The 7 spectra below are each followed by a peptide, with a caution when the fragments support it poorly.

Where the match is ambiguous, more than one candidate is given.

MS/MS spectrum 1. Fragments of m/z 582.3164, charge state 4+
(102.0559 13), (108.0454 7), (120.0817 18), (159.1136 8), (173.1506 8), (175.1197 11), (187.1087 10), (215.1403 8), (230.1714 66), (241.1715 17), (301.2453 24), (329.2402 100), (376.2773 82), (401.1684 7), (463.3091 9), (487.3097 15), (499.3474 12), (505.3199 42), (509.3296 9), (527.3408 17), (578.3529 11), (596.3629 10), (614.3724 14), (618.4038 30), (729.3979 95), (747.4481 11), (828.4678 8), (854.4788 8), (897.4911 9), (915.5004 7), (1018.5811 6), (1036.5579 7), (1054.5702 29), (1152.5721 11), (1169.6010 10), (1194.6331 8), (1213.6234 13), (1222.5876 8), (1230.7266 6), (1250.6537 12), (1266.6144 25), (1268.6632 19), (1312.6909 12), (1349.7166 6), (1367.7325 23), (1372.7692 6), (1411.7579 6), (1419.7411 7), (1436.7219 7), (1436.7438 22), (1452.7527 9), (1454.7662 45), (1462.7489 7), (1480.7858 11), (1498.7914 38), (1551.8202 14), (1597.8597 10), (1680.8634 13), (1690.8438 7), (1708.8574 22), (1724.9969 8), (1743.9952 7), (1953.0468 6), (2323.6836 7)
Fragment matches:
b1+: 329.2402
b5+: 729.3979
y1+: 376.2773
intact tag: 230.1714
y2+: 505.3199
y11+: 1498.7914
y3+: 618.4038
b10+: 1266.6144
a1+: 301.2453
b14+: 1708.8574
b3+: 527.3408
y2-H2O+: 487.3097
b4+: 614.3724
y8+: 1213.6234
a14+: 1680.8634
imm(E): 102.0559
y9+: 1312.6909
a3+: 499.3474
y4+: 747.4481
y11-H2O+: 1480.7858
y12+: 1597.8597
internal-VS: 187.1087
b4-H2O+: 596.3629
b3-H2O+: 509.3296
b7-H2O+: 897.4911
b6+: 828.4678
internal-VS-CO: 159.1136
internal-LT: 215.1403
b14-H2O+: 1690.8438
internal-PTSD: 401.1684
b7+: 915.5004
y10+: 1411.7579
Rank 1: (tmt)-VPTSDVSVVDLTVELEK(tmt), carrying a calcium ion in place of two protons (+37.947 Da) at an undetermined site
Chance of being right: 90%

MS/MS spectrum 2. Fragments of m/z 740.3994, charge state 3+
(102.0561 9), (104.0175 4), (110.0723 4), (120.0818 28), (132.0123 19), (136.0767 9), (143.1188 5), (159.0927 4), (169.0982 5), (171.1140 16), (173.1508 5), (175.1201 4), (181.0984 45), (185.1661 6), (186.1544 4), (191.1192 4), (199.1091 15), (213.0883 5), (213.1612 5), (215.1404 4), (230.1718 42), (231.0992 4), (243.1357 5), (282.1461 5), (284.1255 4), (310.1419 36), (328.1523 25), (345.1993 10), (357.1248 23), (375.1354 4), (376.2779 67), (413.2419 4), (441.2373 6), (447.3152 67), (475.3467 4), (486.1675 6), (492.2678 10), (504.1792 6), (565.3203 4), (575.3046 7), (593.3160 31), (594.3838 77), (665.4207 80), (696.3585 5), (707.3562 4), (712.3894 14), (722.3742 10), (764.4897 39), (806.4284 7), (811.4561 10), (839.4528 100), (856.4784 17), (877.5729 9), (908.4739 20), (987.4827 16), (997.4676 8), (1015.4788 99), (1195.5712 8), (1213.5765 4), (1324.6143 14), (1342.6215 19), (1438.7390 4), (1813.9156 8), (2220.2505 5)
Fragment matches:
b5+: 839.4528
y4+: 665.4207
y3+: 594.3838
y2+: 447.3152
y1+: 376.2779
intact tag: 230.1718
y5+: 764.4897
b3+: 593.3160
imm(F): 120.0818
internal-C(cam)P(ox)T-H2O: 357.1248
b9+: 1342.6215
internal-VA: 171.1140
b9-H2O+: 1324.6143
a5+: 811.4561
b4-H2O+: 722.3742
b1+: 345.1993
b2+: 492.2678
y6+: 877.5729
imm(E): 102.0561
b8-H2O+: 1195.5712
b3-H2O+: 575.3046
internal-IV-CO: 185.1661
internal-C(cam)P(ox)TE: 504.1792
internal-IV: 213.1612
internal-VA-CO: 143.1188
internal-EI: 243.1357
internal-TE-H2O: 213.0883
internal-EI-CO: 215.1404
internal-C(cam)P(ox)T: 375.1354
internal-EIVA: 413.2419
b8+: 1213.5765
a3+: 565.3203
internal-TE: 231.0992
Rank 1: (tmt)-DFTFVC(cam)P(ox)TEIVAFAK(tmt)
Chance of being right: 70%

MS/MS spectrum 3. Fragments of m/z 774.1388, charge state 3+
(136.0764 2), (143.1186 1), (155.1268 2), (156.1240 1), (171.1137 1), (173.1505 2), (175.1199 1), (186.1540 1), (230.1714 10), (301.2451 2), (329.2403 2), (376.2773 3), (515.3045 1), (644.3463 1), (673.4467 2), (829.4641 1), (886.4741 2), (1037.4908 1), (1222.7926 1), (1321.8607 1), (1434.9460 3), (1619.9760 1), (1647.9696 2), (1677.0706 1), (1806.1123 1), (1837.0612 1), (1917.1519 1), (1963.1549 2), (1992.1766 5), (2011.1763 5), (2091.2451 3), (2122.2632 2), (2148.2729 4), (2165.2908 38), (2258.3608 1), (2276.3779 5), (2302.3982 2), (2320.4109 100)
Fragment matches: none
Rank 1: unassigned

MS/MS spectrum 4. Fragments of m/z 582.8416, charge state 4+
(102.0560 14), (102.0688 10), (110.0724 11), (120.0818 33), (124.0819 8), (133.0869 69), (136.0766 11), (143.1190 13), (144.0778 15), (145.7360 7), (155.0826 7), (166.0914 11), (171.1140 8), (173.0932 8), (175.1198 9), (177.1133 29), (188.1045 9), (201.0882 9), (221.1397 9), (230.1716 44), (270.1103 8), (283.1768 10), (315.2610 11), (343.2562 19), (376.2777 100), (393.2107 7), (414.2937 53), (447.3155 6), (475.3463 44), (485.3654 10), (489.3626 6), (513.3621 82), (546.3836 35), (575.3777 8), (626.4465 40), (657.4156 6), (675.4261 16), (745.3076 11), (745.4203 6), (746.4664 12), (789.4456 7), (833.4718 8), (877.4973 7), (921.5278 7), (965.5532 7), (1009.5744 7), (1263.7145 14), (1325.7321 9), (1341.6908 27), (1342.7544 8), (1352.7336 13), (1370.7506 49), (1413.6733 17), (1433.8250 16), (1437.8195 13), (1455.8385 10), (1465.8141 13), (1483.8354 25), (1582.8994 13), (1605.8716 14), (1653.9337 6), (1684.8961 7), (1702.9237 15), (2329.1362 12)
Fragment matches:
y1+: 376.2777
b3+: 513.3621
b2+: 414.2937
b12+: 1370.7506
intact tag: 230.1716
y2+: 475.3463
b4+: 626.4465
y3+: 546.3836
b13+: 1483.8354
b1+: 343.2562
y4+: 675.4261
y12+: 1433.8250
y15+: 1702.9237
y14+: 1605.8716
imm(E): 102.0560
y10+: 1263.7145
b14+: 1582.8994
b12-H2O+: 1352.7336
internal-AV-CO: 143.1190
y5+: 746.4664
a1+: 315.2610
a13+: 1455.8385
a3+: 485.3654
internal-AE: 201.0882
internal-AE-CO: 173.0932
internal-AV: 171.1140
a12+: 1342.7544
internal-PGD: 270.1103
internal-PG: 155.0826
b15+: 1653.9337
y4-H2O+: 657.4156
Rank 1: (tmt)-IAVLPGDGIGPEIVAEAVK(tmt) + a sodium ion in place of a proton (+21.982 Da) (site open)
Chance of being right: 90%

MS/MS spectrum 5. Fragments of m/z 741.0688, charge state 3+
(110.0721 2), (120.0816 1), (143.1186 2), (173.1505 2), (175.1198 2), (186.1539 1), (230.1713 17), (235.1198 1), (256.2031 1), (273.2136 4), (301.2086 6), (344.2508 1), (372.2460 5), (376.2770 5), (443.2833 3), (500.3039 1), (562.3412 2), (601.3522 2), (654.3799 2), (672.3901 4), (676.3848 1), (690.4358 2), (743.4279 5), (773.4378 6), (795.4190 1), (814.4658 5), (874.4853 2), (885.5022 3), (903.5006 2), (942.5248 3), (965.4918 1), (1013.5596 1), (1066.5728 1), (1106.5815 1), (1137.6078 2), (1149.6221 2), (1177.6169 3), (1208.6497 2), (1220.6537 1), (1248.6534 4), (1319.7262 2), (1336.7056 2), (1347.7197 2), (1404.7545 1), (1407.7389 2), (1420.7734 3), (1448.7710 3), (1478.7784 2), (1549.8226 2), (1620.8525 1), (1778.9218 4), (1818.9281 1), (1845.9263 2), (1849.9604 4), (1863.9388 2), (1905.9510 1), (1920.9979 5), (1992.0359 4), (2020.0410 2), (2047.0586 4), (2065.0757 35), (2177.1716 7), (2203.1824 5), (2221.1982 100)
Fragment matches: none
Rank 1: not identified

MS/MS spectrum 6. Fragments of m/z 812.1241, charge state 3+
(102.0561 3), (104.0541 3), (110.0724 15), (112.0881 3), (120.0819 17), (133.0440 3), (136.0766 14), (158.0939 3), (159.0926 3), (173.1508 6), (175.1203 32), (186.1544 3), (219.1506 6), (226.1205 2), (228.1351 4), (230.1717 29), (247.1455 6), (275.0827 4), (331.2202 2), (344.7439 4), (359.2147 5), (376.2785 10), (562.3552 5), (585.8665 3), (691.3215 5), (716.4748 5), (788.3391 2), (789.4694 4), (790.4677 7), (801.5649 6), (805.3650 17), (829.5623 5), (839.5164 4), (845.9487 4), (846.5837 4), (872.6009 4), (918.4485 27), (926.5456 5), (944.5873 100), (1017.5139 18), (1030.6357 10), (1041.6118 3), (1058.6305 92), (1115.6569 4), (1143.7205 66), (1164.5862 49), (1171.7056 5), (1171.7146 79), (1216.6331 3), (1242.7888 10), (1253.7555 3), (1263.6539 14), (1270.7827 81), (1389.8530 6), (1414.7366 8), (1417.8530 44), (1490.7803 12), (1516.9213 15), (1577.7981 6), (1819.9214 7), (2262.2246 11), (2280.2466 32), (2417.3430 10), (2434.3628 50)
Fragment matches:
b4+: 944.5873
b5+: 1058.6305
b7+: 1270.7827
a6+: 1143.7205
precursor+: 2434.3628
y9+: 1164.5862
b8+: 1417.8530
y1+: 175.1203
intact tag: 230.1717
y7+: 918.4485
y8+: 1017.5139
imm(F): 120.0819
y6+: 805.3650
b9+: 1516.9213
y10+: 1263.6539
y12+: 1490.7803
a5+: 1030.6357
a7+: 1242.7888
a3+: 801.5649
internal-VF-CO: 219.1506
internal-VF: 247.1455
a8+: 1389.8530
b3+: 829.5623
y5+: 691.3215
b6+: 1171.7056
b1+: 359.2147
b2+: 716.4748
internal-NC(cam): 275.0827
internal-NL: 228.1351
b7-NH3+: 1253.7555
y1-NH3+: 158.0939
imm(E): 102.0561
b5-NH3+: 1041.6118
imm(R-NH3): 112.0881
imm(C(cam)): 133.0440
a1+: 331.2202
y6-NH3+: 788.3391
Rank 1: (tmt)-EK(tmt)LDNLVFVINC(cam)NLQ(deam)R
Chance of being right: 85%
Other candidates: (tmt)-EK(tmt)LDNLVFVINC(cam)N(deam)LQR (confidence 10%)
Localization is not certain.

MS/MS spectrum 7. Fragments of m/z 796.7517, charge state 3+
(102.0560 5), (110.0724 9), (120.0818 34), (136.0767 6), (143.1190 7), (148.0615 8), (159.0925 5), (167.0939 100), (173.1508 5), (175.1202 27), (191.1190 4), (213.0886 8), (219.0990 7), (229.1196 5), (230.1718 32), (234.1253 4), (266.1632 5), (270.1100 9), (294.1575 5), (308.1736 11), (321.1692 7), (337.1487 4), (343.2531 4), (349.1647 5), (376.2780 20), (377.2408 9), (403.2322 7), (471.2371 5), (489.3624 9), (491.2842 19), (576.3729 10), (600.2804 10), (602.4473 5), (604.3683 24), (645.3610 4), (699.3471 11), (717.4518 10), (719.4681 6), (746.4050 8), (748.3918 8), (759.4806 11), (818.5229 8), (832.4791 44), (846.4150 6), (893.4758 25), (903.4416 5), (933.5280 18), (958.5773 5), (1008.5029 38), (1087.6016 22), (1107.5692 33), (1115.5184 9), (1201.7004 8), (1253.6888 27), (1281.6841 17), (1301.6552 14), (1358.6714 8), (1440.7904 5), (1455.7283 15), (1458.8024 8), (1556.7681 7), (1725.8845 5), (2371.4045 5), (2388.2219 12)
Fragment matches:
b5+: 832.4791
y8+: 1008.5029
imm(F): 120.0818
y9+: 1107.5692
intact tag: 230.1718
y1+: 175.1202
a9+: 1253.6888
y7+: 893.4758
b3+: 604.3683
b8+: 1087.6016
b2+: 491.2842
b6+: 933.5280
b9+: 1281.6841
y12+: 1455.7283
y10+: 1301.6552
a3+: 576.3729
b4+: 717.4518
imm(H): 110.0724
b1+: 377.2408
y11+: 1358.6714
y6+: 746.4050
b11++: 748.3918
y3+: 403.2322
y13+: 1556.7681
imm(E): 102.0560
b13-H2O+: 1725.8845
internal-PGH(cam): 349.1647
internal-H(cam)V-CO: 266.1632
internal-H(cam)V: 294.1575
internal-ID: 229.1196
y5+: 645.3610
Rank 1: (tmt)-FNIIDTPGH(cam)VDFTIEVER
Chance of being right: 90%

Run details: The sample derives from Cupriavidus necator H16. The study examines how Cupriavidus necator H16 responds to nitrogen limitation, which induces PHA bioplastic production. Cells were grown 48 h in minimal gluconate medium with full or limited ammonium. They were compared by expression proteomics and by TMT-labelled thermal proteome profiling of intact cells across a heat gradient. Cleaved with trypsin. The mass spectrometer was Q Exactive. These are deconvoluted peaks, so an ion of higher charge, the precursor included, can appear at its 1+ m/z.